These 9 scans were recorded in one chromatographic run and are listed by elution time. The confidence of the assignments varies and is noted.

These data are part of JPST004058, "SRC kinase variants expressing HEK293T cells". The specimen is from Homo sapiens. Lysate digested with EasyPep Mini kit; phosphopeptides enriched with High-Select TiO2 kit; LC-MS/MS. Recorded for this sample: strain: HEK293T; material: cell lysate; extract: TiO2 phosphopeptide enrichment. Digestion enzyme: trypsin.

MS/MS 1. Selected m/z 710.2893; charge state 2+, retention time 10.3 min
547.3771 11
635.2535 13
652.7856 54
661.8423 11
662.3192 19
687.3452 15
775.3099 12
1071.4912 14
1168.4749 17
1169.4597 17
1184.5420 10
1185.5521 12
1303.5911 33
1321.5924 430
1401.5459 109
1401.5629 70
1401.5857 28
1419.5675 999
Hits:
- HNGPNDAS(+79.97)DGTVR	75%
- HNGPNDASDGT(+79.97)VR	10%
Assigned peaks (first sequence):
precursor 1419.5675
y11 1168.4749
y7-H3PO4 687.3452
b6 635.2535
y12-H3PO4 isotope 1185.5521
b8-H3PO4 775.3099
y12-H3PO4 1184.5420

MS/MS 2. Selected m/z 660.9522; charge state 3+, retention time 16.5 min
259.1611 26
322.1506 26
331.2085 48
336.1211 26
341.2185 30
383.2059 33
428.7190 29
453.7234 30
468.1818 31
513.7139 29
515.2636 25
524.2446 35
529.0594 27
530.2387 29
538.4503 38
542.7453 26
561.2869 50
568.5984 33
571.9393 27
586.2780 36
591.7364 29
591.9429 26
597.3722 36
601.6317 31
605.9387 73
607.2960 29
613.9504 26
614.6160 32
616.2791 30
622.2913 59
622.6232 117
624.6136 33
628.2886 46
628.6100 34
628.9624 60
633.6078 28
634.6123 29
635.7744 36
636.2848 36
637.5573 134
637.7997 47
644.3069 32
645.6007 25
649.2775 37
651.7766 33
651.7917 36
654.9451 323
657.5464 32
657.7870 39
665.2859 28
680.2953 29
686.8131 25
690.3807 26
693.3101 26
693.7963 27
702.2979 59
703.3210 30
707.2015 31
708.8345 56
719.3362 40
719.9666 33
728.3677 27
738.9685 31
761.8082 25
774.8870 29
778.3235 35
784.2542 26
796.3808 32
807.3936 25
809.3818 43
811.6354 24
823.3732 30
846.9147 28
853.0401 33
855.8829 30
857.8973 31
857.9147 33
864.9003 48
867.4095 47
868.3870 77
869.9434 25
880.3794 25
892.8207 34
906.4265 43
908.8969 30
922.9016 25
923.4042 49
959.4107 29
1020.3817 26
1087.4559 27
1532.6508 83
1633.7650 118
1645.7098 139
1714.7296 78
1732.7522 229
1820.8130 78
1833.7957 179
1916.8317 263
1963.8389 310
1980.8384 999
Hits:
- M(+15.99)TSLETKTS(+79.97)DTETEPSK	50%
- M(+15.99)TSLETKTSDT(+79.97)ETEPSK	25%
- M(+15.99)TSLETKT(+79.97)SDTETEPSK	20%
Assigned peaks (first sequence):
precursor 1980.8384
precursor-H2O^3 654.9451
y15 1732.7522
y16 1833.7957
y14 1645.7098
y13 1532.6508
y15-H2O 1714.7296
y12^2 702.2979
y5 561.2869
precursor-H3PO4^3 628.2886
y11^2 651.7766
y16-NH3^2 908.8969
y14^2 823.3732
y12-NH3^2 693.7963
b3 336.1211
b7 807.3936

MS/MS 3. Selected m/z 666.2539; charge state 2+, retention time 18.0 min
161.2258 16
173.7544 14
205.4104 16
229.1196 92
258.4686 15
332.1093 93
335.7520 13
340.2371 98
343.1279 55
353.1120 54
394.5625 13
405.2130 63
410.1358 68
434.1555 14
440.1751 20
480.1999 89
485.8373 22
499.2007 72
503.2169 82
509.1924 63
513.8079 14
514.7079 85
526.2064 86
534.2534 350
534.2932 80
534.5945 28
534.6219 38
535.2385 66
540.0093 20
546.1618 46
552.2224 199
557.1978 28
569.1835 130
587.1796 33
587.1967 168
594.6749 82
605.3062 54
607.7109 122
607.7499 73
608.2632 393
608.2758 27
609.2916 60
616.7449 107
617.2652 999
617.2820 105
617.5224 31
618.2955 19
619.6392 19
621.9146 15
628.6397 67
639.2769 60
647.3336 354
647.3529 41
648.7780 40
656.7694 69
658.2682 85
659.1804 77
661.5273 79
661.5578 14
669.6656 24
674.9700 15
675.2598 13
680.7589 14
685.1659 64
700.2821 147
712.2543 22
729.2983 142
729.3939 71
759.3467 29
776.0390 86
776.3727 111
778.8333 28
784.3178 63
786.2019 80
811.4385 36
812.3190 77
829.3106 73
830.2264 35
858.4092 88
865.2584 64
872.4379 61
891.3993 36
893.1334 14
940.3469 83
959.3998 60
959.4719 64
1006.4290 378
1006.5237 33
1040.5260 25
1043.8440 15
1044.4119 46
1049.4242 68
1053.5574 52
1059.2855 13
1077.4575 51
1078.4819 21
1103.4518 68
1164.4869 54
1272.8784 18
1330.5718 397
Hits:
- S(+79.97)SADDEIEETR	95%
Matched intensity: 36%
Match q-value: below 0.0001
Assigned peaks:
precursor-H3PO4^2 617.2652
y8 1006.4290
y5 647.3336
y4 534.2534
b6-H3PO4 587.1967
b7-H3PO4 700.2821
y6 776.3727
b8-H3PO4 829.3106
b6 685.1659
y3 405.2130
b4-H3PO4 343.1279
y10 1164.4869
y9 1077.4575
y7 891.3993
y6-NH3 759.3467

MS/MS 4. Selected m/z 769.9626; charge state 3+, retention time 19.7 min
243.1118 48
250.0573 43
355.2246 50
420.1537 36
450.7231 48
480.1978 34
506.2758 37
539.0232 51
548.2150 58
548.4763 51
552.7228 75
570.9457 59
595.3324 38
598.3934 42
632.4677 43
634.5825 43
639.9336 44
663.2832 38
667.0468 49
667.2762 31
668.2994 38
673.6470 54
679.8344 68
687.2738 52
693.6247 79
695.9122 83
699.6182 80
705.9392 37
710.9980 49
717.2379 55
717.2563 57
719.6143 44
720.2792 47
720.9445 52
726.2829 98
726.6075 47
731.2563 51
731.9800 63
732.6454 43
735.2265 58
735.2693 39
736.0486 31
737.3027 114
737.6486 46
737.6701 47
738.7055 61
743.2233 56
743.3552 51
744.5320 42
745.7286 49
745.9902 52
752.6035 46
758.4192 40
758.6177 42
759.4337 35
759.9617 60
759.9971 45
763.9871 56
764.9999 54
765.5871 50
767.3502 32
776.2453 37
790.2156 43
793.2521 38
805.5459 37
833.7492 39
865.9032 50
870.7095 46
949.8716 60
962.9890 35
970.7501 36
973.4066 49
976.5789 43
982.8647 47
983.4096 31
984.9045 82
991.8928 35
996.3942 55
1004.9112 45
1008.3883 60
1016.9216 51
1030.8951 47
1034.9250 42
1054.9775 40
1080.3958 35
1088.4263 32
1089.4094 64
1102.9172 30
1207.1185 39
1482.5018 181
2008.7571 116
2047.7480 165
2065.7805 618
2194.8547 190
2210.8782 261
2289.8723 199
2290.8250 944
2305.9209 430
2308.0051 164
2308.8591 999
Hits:
- NQGGYDRY(+79.97)SGGNYRDNYDN	30%
- NQGGY(+79.97)DRYSGGNYRDNYDN	30%
- NQGGYDRYSGGNY(+79.97)RDNYDN	20%
- NQGGYDRYSGGNYRDNY(+79.97)DN	10%
Assigned peaks (first sequence):
y17 2065.7805
y17-H2O 2047.7480
y16 2008.7571
precursor-H3PO4^3 737.3027
b2 243.1118
b17^2 1030.8951
y7^2 480.1978
b18^2 1088.4263

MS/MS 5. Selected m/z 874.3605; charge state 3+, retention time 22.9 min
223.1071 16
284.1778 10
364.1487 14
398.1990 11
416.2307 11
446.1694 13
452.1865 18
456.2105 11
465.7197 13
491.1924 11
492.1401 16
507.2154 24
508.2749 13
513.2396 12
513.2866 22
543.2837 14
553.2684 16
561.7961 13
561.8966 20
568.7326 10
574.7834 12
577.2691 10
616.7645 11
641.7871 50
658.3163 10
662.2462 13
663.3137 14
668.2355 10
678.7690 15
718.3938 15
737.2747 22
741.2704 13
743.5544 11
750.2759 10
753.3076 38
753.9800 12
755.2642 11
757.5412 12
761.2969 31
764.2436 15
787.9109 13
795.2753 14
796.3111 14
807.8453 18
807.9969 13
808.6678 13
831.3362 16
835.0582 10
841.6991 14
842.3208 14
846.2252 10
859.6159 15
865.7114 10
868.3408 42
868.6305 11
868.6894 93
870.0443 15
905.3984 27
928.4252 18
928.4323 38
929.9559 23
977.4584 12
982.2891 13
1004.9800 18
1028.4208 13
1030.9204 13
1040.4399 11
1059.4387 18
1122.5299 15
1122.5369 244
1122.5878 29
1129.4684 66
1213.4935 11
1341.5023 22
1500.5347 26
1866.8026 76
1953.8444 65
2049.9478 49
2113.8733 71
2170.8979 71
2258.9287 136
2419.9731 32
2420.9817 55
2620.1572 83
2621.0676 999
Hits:
- EAYSGC(+57.02)SGPVDSEC(+57.02)PPPPSS(+79.97)PVHK	75%
- EAYSGC(+57.02)SGPVDSEC(+57.02)PPPPS(+79.97)SPVHK	15%
Assigned peaks (first sequence):
precursor 2621.0676
y10 1122.5369
precursor-NH3^3 868.6894
y17 1866.8026
y19 2113.8733
y20 2170.8979
y21^2 1129.4684
y18 1953.8444
y22 2420.9817
y11^2 641.7871
y8 928.4323
y16^2 905.3984
int. DSEC(+57.02) 492.1401
b3 364.1487
precursor-H3PO4^3 841.6991
y9^2 513.2396
b7 755.2642
b6 668.2355

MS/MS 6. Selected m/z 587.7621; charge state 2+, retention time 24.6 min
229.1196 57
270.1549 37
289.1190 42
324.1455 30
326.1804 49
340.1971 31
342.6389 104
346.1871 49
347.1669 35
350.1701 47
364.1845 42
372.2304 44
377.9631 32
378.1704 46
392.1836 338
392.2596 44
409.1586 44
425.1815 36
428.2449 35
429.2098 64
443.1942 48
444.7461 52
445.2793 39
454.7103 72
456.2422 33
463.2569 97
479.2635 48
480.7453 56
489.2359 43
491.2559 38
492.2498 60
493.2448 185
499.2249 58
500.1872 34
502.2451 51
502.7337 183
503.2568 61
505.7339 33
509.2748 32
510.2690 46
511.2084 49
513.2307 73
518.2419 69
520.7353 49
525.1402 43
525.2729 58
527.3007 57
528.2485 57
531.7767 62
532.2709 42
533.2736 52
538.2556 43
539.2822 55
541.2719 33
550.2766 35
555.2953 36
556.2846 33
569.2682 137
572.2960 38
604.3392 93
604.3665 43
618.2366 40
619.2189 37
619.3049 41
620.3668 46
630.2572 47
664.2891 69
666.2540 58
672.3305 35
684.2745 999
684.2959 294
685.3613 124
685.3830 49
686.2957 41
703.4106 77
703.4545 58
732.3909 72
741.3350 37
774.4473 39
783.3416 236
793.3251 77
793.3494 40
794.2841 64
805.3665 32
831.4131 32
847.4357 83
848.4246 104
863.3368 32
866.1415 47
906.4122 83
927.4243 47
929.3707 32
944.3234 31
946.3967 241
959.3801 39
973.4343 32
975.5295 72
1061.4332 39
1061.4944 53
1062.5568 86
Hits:
- LDYVPSSAS(+79.97)R	55%
- LDYVPSS(+79.97)ASR	40%
Assigned peaks (first sequence):
y6 684.2745
b3 392.1836
y8 946.3967
y7 783.3416
y7-H3PO4 685.3613
y6^2 342.6389
y8-H3PO4 848.4246
a4 463.2569
y6-H2O 666.2540
b2 229.1196
a3 364.1845
y9 1061.4332
b4 491.2559
y4 500.1872
y8-NH3 929.3707

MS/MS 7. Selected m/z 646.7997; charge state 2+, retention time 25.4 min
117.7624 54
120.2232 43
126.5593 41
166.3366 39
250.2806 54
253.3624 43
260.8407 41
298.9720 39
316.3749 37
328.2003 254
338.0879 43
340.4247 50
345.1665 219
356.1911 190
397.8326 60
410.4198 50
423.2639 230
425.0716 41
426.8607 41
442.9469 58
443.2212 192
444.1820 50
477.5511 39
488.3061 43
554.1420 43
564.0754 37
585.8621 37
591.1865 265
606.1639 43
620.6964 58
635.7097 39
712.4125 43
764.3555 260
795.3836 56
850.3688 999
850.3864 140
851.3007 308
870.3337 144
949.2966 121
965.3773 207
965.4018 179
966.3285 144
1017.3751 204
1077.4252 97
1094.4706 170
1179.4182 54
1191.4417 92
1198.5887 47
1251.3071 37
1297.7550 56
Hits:
- AKQDPSY(+79.97)YLK	70%
- AKQDPSYY(+79.97)LK	15%
Assigned peaks (first sequence):
y6 850.3688
int. PSY(+79.97)Y 591.1865
b3 328.2003
y3 423.2639
b4 443.2212
y7 965.4018
b7 870.3337

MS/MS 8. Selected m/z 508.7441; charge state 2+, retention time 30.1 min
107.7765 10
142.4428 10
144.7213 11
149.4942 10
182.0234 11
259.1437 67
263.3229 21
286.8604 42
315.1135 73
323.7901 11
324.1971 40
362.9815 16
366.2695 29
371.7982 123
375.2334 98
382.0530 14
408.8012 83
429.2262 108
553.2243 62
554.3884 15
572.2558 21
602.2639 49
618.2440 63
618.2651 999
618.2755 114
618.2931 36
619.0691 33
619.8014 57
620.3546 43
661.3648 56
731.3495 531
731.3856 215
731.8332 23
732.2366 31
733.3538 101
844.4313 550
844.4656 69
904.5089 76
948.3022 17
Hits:
- GDIIY(+79.97)VTR	85%
Matched intensity: 57%
Assigned peaks:
y4 618.2651
y6 844.4313
y5 731.3495
y3 375.2334
y2-NH3 259.1437

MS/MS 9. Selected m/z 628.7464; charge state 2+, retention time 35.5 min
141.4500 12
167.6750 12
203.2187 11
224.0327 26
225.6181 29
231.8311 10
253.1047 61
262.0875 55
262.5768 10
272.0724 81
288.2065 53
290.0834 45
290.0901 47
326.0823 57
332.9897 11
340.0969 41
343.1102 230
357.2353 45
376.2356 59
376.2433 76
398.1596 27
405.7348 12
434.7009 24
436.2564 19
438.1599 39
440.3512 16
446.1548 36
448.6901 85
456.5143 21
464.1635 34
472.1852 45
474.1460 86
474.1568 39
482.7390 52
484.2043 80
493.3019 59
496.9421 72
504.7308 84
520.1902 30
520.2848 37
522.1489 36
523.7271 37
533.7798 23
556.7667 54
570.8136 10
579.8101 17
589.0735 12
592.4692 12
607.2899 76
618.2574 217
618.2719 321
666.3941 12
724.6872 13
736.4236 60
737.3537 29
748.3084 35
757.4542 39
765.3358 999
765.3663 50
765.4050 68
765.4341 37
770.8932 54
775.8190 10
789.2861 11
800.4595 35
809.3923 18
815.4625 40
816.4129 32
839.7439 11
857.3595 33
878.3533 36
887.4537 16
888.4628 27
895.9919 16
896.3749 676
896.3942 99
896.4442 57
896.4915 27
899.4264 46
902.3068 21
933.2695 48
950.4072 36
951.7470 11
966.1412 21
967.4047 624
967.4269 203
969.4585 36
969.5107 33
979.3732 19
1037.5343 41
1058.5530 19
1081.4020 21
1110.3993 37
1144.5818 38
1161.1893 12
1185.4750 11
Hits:
- EC(+57.02)AMFY(+79.97)SIR	99%
Matched intensity: 54%
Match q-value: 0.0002
Assigned peaks:
y5 765.3358
y6 896.3749
y7 967.4047
y4 618.2719
b3-H2O 343.1102
b4-H2O 474.1460
y6^2 448.6901
b2-H2O 272.0724
y7^2 484.2043
a2 262.0875
y2 288.2065
b2 290.0834
y8-NH3 1110.3993
y6-H2O 878.3533
int. MFY(+79.97) 522.1489
y5-NH3 748.3084